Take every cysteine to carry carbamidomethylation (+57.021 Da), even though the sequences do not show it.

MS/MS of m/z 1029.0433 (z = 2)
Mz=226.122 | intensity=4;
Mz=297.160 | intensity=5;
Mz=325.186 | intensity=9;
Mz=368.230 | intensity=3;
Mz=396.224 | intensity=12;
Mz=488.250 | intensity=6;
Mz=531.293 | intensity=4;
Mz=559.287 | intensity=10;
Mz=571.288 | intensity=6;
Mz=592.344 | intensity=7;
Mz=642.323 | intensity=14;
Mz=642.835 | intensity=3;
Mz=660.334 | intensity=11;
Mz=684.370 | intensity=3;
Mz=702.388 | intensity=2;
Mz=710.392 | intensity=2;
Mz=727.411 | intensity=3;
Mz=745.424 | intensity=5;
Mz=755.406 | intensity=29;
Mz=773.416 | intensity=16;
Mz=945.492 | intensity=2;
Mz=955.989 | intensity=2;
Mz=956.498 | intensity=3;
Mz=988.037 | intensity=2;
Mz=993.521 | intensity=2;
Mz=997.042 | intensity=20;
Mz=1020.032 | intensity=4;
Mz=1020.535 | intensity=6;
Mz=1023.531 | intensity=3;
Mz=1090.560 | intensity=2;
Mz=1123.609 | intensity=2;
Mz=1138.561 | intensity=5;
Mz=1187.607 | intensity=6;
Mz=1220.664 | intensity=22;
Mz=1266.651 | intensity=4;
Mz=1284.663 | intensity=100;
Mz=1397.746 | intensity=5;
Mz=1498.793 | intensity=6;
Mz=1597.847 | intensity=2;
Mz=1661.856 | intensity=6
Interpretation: APQVYTIPPPKEQM(ox)AKDK
Certainty: secure, 99%
Lower-ranked matches: -
PTMs: oxidation on M14
Elemental formula: C92H149N23O28S
Calculated monoisotopic mass: 2056.0663 Da
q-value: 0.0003
Marked peaks:
m/z 297.16: b3
m/z 325.19: int(PQV)
m/z 368.23: a4
m/z 396.22: b4
m/z 488.25: int(PQVY)
m/z 531.29: a5
m/z 559.29: b5
m/z 642.32: b6-H2O
m/z 642.84: y11^2
m/z 660.33: b6
m/z 745.42: a7
m/z 755.41: b7-H2O
m/z 773.42: b7
m/z 955.99: b17^2
m/z 956.50: b17^2 isotope
m/z 997.04: parent-CH4SO^2
m/z 1020.03: parent-H2O^2
m/z 1020.54: parent-NH3^2
m/z 1090.56: y9
m/z 1123.61: y10-CH4SO
m/z 1187.61: y10
m/z 1220.66: y11-CH4SO
m/z 1266.65: y11-H2O
m/z 1284.66: y11
m/z 1397.75: y12
m/z 1498.79: y13
m/z 1661.86: y14

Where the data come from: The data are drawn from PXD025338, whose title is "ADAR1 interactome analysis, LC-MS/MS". The biological material was derived from Homo sapiens. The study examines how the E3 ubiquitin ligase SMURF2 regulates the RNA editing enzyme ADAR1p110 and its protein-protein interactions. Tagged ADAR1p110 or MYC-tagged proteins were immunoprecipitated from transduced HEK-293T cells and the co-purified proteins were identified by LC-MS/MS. Sample details: strain: HEK-293T; material: cells. Proteolysis: trypsin. Note that the data were acquired on Q Exactive with HCD fragmentation.